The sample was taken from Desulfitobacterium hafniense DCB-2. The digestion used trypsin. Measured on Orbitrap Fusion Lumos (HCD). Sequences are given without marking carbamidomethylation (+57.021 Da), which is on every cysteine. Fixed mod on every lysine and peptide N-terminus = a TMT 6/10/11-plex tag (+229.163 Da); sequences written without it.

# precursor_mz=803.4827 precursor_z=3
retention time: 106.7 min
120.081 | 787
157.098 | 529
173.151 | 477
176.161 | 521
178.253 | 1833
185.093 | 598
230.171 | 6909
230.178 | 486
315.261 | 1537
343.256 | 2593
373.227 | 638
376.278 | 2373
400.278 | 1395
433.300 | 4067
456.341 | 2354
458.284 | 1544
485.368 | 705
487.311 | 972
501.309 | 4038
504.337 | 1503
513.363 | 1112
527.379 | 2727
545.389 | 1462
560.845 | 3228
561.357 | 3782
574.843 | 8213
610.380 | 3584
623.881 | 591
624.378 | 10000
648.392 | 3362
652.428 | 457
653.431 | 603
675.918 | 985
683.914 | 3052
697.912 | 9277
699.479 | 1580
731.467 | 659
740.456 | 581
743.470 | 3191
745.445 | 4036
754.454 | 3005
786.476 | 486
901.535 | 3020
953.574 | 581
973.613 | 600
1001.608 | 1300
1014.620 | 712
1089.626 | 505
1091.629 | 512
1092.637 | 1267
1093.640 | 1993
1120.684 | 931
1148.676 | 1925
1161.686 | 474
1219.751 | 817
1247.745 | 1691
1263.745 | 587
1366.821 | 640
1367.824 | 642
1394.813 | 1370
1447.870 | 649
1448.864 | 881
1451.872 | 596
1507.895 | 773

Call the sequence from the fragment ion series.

Since the precursor at m/z 803.4827 has charge 3+, its neutral mass is 2407.426 Da.

y ladder from the C-terminus, baseline water + proton = 19.018:
y1 376.278: +357.260 = K(+229.16)
y2 433.300: +57.022 = G
y3 504.337: +71.037 = A
y4 561.357: +57.020 = G
y5 648.392: +87.035 = S
y6 745.445: +97.053 = P
y? 901.535: +156.090 = a gap (could be R, or G + V, in either order)
y? 1014.620: +113.085 = L/I
y? 1161.686: +147.066 = F
MH+ minus the last y ion: 1246.75 = a stretch that the mass alone does not identify

Reading the b ions from the N-terminus, with a proton (1.007) as the start:
b1 343.256: +342.249 = L/I with the terminal +229.16
b2 458.284: +115.028 = D
b? 1001.608: +543.324 = a gap (could be K(+229.16) + W, in either order)
b? 1148.676: +147.068 = F
b? 1247.745: +99.069 = V
b? 1394.813: +147.068 = F
b? 1507.895: +113.082 = L/I

Result: LD(543.324 Da)FVFL(156.090 Da)PSGAGK, incomplete where a mass is shown. Leu and Ile weigh the same, so both are written L.

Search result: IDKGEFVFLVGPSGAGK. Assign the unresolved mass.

Gap 543.324 -> K[TMT6plex]GE (543.322)
Gap 156.090 -> VG (156.090)
Whole peptide: calculated 2407.408 Da, measured 2407.426.

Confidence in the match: high
Peak identities:
| m/z | ion |
|---|---|
| 624.378 | b7++ |
| 697.912 | b8++ |
| 574.843 | b6++ |
| 230.171 | cleaved tag |
| 433.300 | y2+ |
| 501.309 | b5++ |
| 745.445 | y6+ |
| 561.357 | y4+ |
| 648.392 | y5+ |
| 901.535 | y8+ |
| 754.454 | b9++ |
| 343.256 | b1+ |
| 376.278 | y1+ |
| 1148.676 | b6+ |
| 1247.745 | b7+ |
| 458.284 | b2+ |
| 315.261 | a1+ |
| 504.337 | y3+ |
| 1394.813 | b8+ |
| 1001.608 | b5+ |
| 487.311 | y3-NH3+ |
| 1120.684 | a6+ |
| 1219.751 | a7+ |
| 120.081 | immonium F |
| 1507.895 | b9+ |
| 1014.620 | y9+ |
| 1367.824 | a8+ M+1 |
| 1366.821 | a8+ |
| 373.227 | y6++ |
| 973.613 | a5+ |
| 185.093 | internal-PS |
| 157.098 | internal-VG |
| 1161.686 | y10+ |